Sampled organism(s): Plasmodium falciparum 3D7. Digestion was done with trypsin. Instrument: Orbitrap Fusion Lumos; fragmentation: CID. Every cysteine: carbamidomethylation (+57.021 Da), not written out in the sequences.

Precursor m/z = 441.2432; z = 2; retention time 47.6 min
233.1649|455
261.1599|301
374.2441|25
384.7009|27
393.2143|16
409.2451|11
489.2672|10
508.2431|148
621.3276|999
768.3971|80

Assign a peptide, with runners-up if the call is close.
LFIDM(+15.99)VK
How sure: firm, 99%
Other candidates: none

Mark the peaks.
393.2143	y3
508.2431	y4
621.3276	y5
768.3971	y6
384.7009	y6^2
261.1599	b2
374.2441	b3
489.2672	b4
233.1649	a2
409.2451	parent-CH4SO^2

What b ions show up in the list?
b2, b3 and b4.